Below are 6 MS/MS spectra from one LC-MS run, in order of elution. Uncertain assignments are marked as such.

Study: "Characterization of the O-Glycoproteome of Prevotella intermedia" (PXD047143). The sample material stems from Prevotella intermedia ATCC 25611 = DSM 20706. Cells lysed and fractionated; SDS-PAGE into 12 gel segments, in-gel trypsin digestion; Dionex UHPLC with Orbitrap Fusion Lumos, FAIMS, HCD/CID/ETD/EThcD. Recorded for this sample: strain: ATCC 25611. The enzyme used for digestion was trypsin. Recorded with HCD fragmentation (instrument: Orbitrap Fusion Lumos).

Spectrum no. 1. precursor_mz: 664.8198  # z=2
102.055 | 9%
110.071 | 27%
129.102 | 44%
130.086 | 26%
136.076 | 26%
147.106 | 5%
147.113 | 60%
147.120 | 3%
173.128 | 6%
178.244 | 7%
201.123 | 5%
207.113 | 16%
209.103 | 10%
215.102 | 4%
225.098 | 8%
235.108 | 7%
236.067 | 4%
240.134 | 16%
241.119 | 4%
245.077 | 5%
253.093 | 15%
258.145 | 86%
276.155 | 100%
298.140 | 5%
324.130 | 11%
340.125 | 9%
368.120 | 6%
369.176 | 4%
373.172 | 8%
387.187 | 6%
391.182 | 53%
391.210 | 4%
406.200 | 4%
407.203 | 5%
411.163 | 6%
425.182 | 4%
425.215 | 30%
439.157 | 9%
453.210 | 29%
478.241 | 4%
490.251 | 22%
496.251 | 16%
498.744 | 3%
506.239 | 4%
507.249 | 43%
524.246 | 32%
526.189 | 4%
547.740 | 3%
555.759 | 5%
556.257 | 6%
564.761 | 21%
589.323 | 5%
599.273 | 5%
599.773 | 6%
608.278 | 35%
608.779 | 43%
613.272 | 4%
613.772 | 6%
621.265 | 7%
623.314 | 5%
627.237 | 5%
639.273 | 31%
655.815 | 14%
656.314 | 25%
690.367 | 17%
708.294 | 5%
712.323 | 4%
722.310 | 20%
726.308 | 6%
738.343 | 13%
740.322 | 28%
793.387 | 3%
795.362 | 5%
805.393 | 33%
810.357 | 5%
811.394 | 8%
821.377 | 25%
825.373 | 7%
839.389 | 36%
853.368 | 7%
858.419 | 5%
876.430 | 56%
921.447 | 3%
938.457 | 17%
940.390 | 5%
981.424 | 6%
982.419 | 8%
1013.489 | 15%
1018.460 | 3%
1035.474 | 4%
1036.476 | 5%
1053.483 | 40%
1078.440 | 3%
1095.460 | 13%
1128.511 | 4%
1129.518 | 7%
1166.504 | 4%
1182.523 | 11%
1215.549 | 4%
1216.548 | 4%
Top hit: unidentified

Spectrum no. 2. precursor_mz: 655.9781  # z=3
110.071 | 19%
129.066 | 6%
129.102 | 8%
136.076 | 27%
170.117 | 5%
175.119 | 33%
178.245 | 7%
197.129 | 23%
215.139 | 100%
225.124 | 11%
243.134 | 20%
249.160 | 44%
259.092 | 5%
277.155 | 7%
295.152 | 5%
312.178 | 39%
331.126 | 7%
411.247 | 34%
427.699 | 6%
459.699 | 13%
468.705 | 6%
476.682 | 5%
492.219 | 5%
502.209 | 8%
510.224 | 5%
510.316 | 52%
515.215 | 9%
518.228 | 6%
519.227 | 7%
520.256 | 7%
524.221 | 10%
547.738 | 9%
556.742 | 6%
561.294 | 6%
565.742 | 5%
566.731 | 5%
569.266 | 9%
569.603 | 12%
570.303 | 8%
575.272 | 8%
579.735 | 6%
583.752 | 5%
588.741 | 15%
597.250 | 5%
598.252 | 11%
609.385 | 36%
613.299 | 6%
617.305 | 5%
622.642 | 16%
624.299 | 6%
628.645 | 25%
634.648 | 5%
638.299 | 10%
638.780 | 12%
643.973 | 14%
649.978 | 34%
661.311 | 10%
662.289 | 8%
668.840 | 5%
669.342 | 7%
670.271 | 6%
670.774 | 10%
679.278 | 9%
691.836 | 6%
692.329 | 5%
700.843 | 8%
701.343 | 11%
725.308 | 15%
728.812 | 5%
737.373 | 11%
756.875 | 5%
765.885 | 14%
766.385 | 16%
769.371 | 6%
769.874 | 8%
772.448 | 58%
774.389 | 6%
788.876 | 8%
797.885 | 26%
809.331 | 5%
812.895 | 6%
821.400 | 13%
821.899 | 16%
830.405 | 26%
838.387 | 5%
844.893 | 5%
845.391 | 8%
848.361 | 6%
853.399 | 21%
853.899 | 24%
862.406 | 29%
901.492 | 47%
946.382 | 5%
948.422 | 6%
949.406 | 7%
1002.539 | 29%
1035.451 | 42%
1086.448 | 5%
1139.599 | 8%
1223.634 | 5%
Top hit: EIEGHNM(ox)HTEYVVVHR
Confidence: 0.99
Other candidates: -
Molecular formula: C84H128N26O27S
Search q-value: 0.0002
Order taken from the database: E1-I2, N6-M7
Ion assignments: 110.071 (imm. H); 136.076 (imm. Y); 175.119 (y1); 215.139 (a2); 225.124 (b2-H2O); 243.134 (b2); 295.152 (y2-NH3); 312.178 (y2); 411.247 (y3); 510.316 (y4); 524.221 (b9-H2O^2+); 561.294 (y9-H2O^2+); 570.303 (y9^2+); 575.272 (y14^3+); 588.741 (b10-H2O^2+); 609.385 (y5); 634.648 (precursor-CH4SO^3+); 649.978 (precursor-H2O^3+); 662.289 (b6-H2O); 668.840 (y11-CH4SO^2+); 669.342 (y11-CH4SO^2+ 13C); 670.271 (b11-H2O^2+); 679.278 (b11^2+); 691.836 (y11-H2O^2+); 692.329 (y11-NH3^2+); 700.843 (y11^2+); 701.343 (y11^2+ 13C); 728.812 (b12^2+); 737.373 (y12-CH4SO^2+); 765.885 (y13-CH4SO^2+); 766.385 (y13-CH4SO^2+ 13C); 769.371 (y12^2+); 769.874 (y12^2+ 13C); 772.448 (y6); 788.876 (y13-H2O^2+); 797.885 (y13^2+); 809.331 (b7-H2O); 830.405 (y14-CH4SO^2+); 853.399 (y14-H2O^2+); 853.899 (y14-NH3^2+); 862.406 (y14^2+); 901.492 (y7); 946.382 (b8-H2O); 1002.539 (y8); 1139.599 (y9)

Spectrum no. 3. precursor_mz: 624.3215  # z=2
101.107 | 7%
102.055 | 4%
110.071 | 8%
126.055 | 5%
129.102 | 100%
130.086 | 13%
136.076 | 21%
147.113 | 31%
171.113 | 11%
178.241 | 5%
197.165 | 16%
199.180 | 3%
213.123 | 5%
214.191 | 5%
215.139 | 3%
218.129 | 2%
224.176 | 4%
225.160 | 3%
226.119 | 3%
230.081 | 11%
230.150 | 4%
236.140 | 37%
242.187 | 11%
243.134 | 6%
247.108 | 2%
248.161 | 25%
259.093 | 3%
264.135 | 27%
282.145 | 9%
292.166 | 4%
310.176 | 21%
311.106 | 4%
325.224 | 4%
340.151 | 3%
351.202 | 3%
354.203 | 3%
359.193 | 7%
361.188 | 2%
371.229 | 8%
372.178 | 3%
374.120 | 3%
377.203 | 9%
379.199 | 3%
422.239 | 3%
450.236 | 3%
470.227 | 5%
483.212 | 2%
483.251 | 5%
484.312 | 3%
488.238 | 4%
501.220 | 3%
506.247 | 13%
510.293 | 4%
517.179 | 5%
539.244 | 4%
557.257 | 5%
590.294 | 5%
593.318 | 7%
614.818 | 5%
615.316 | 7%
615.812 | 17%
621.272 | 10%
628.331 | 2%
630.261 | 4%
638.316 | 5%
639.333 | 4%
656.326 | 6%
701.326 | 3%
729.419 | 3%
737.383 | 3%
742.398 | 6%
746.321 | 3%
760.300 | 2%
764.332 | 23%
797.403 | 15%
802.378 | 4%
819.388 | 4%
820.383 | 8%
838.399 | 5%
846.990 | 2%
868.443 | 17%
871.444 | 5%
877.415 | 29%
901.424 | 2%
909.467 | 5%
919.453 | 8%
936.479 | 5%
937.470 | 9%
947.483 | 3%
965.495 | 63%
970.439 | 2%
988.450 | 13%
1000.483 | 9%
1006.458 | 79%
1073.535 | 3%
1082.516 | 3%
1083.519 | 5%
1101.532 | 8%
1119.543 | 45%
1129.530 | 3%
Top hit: KIEIE(me)DEETK
Confidence: 0.90
Other candidates: -
Molecular formula: C53H90N12O22
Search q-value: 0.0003
Order taken from the database: none
Ion assignments: 101.107 (a1); 102.055 (imm. E); 129.102 (y1-H2O); 130.086 (y1-NH3); 147.113 (y1); 214.191 (a2); 215.139 (int. IE-CO); 224.176 (b2-H2O); 225.160 (b2-NH3); 230.150 (y2-H2O); 242.187 (b2); 243.134 (int. IE); 248.161 (y2); 259.093 (int. E(me)D); 354.203 (b3-NH3); 359.193 (y3-H2O); 371.229 (b3); 372.178 (int. IE(me)D); 374.120 (int. DEE); 377.203 (y3); 484.312 (b4); 488.238 (y4-H2O); 501.220 (int. EIE(me)D); 506.247 (y4); 517.179 (int. E(me)DEE); 615.316 (precursor-H2O^2+); 615.812 (precursor-NH3^2+); 621.272 (y5); 742.398 (b6); 746.321 (y6-H2O); 764.332 (y6); 871.444 (b7); 877.415 (y7); 988.450 (y8-H2O); 1000.483 (b8); 1006.458 (y8); 1073.535 (a9); 1083.519 (b9-H2O); 1101.532 (b9); 1119.543 (y9)

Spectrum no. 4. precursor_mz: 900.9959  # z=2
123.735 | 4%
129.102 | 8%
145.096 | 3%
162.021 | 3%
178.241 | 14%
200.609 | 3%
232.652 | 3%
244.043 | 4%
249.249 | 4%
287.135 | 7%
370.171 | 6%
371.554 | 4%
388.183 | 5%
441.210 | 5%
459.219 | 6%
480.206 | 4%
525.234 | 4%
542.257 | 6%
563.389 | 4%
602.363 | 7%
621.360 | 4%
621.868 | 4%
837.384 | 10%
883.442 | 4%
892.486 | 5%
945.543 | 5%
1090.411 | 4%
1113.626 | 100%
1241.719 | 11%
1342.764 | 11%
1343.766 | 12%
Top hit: TATNATKPATLETGAVVR
Confidence: 0.90
Other candidates: -
Molecular formula: C76H133N23O27
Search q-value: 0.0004
Order taken from the database: T1-N4, P8-A9, T10-E12, T13-R18
Ion assignments: 145.096 (a2); 287.135 (int. ATN); 370.171 (b4-H2O); 388.183 (b4); 441.210 (b5-H2O); 459.219 (b5); 542.257 (b6-H2O); 602.363 (y6); 621.360 (y12^2+); 892.486 (precursor-NH3^2+); 945.543 (y9); 1113.626 (y11); 1241.719 (y12); 1342.764 (y13); 1343.766 (y13 13C)

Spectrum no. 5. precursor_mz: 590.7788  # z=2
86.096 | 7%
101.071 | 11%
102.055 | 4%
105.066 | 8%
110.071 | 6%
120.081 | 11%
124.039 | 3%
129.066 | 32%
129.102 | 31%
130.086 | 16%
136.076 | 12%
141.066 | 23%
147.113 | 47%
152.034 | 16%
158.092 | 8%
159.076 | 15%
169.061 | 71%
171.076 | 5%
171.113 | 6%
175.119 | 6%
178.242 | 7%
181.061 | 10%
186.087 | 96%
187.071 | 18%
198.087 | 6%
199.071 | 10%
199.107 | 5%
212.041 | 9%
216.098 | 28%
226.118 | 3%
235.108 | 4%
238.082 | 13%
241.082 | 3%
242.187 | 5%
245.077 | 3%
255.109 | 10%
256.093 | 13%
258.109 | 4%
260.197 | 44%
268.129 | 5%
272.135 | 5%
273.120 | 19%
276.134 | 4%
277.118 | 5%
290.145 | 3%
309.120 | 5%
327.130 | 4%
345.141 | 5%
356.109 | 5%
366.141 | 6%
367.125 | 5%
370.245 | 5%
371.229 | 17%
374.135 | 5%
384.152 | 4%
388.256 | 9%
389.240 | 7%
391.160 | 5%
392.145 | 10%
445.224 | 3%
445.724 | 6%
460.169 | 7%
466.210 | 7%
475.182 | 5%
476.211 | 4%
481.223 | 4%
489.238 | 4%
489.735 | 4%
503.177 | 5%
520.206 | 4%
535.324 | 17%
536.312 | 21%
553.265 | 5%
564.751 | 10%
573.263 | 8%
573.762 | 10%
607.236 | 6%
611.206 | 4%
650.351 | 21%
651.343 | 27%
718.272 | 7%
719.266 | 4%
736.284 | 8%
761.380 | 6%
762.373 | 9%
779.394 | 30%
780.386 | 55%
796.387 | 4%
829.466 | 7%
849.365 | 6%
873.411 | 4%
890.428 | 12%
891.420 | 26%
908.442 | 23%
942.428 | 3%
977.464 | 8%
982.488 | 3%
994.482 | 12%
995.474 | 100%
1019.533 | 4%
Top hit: GQSQ(deam)EDFQLK
Confidence: 0.90
Other candidates: GQSQEDFQ(deam)LK, 0.05
Molecular formula: C50H77N13O20
Order taken from the database: G1-Q2
Ion assignments for the first candidate: 86.096 (imm. L/I); 101.071 (imm. Q); 102.055 (imm. E); 120.081 (imm. F); 129.102 (y1-H2O); 130.086 (y1-NH3); 147.113 (y1); 158.092 (a2); 169.061 (b2-NH3); 186.087 (b2); 198.087 (int. QS-H2O); 216.098 (int. QS); 242.187 (y2-H2O); 245.077 (int. ED); 255.109 (b3-H2O); 256.093 (b3-NH3); 260.197 (y2); 273.120 (b3); 276.134 (int. FQ); 327.130 (int. QSQ(deam)-H2O); 345.141 (int. QSQ(deam)); 370.245 (y3-H2O); 371.229 (y3-NH3); 374.135 (int. EDF-H2O); 384.152 (b4-H2O); 388.256 (y3); 391.160 (int. DFQ); 392.145 (int. EDF); 489.238 (y8-H2O^2+); 489.735 (y8-H2O^2+ 13C); 520.206 (int. EDFQ); 535.324 (y4); 553.265 (y9-H2O^2+); 650.351 (y5); 761.380 (y6-H2O); 762.373 (y6-NH3); 779.394 (y6); 890.428 (y7-H2O); 908.442 (y7); 977.464 (y8-H2O); 995.474 (y8)

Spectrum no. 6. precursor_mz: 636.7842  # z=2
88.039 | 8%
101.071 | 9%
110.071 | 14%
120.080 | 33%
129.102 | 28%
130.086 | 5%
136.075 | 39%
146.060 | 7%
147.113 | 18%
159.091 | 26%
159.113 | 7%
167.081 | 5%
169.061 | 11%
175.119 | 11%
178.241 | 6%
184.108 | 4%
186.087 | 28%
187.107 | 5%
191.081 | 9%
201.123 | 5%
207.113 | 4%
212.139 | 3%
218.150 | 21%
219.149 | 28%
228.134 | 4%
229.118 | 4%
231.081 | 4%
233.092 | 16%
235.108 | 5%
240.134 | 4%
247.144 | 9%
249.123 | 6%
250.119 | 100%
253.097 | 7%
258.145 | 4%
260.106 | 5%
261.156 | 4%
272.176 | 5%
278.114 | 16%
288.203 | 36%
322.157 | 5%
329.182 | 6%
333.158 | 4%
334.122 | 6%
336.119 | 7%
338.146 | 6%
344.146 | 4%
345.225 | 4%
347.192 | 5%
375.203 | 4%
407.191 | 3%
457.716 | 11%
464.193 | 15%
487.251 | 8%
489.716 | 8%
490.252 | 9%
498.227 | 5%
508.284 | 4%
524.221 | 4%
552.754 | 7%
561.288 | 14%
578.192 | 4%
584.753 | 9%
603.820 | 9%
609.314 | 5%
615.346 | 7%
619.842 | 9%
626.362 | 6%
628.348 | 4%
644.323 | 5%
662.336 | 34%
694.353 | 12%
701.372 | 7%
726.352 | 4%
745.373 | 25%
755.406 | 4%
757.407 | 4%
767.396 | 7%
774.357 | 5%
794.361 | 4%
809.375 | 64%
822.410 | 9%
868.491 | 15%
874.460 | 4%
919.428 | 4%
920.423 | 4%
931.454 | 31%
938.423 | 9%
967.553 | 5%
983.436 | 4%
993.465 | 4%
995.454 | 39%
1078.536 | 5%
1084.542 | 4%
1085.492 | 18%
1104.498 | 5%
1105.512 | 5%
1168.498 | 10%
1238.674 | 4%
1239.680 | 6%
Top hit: NYWM(ox)TAE(me)EAK
Confidence: 0.90
Other candidates: -
Molecular formula: C56H81N13O19S
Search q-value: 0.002
Order taken from the database: N1-Y2
Ion assignments: 129.102 (y1-H2O); 130.086 (y1-NH3); 136.075 (imm. Y); 147.113 (y1); 159.091 (imm. W); 201.123 (y2-NH3); 218.150 (y2); 250.119 (a2); 260.106 (b2-H2O); 278.114 (b2); 329.182 (y3-H2O); 344.146 (int. AE(me)E); 347.192 (y3); 464.193 (b3); 489.716 (y8-NH3^2+); 490.252 (y4); 498.227 (y8^2+); 561.288 (y5); 644.323 (y6-H2O); 662.336 (y6); 745.373 (y7-CH4SO); 809.375 (y7); 931.454 (y8-CH4SO); 995.454 (y8)